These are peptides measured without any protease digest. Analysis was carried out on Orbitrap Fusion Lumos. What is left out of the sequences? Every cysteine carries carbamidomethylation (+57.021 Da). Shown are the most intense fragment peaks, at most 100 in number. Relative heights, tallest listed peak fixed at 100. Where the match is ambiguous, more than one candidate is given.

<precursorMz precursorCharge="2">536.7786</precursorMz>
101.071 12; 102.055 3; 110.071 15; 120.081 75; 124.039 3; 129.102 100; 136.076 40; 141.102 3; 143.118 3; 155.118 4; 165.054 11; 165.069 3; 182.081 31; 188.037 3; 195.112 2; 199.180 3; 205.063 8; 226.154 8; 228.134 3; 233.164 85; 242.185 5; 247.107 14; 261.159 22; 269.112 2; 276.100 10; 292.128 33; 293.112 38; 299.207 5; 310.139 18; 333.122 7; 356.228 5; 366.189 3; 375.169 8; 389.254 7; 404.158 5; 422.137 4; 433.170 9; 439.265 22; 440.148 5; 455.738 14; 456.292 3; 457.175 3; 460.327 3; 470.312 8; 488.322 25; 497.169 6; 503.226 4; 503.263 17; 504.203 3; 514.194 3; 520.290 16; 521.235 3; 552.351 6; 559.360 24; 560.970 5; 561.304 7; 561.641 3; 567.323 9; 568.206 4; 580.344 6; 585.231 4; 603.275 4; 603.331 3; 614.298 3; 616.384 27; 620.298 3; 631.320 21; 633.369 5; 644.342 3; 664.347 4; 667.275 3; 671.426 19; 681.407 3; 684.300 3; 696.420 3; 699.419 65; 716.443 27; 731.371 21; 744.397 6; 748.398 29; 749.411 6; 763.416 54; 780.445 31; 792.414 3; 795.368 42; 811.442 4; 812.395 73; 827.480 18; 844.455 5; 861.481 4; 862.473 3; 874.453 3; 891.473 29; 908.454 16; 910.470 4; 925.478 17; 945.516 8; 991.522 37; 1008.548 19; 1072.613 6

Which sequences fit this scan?
FLKVAGM(ox)QY, 99%

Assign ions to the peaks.
101.071	immonium Q
120.081	immonium F
136.076	immonium Y
182.081	y1
205.063	int. GM(ox)
228.134	int. VAG
233.164	a2
242.185	int. LK
261.159	b2
276.100	int. M(ox)Q
292.128	y2-H2O
293.112	y2-NH3
299.207	int. KVA
310.139	y2
333.122	int. GM(ox)Q
356.228	int. KVAG
375.169	int. VAGM(ox)
389.254	b3
404.158	int. AGM(ox)Q
440.148	y3-NH3
457.175	y3
460.327	a4
470.312	b4-H2O
488.322	b4
497.169	y4-NH3
514.194	y4
521.235	y5-CH4SO
559.360	b5
568.206	y5-NH3
585.231	y5
616.384	b6
620.298	y6-CH4SO
667.275	y6-NH3
684.300	y6
699.419	b7-CH4SO
748.398	y7-CH4SO
763.416	b7
795.368	y7-NH3
812.395	y7
827.480	b8-CH4SO
861.481	y8-CH4SO
874.453	b8-NH3
891.473	b8
908.454	y8-NH3
925.478	y8

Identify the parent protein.
Ras GTPase-activating protein 4 (RASA4, O43374, Homo sapiens), residues 355 to 363; number of other genes with the same peptide: 1.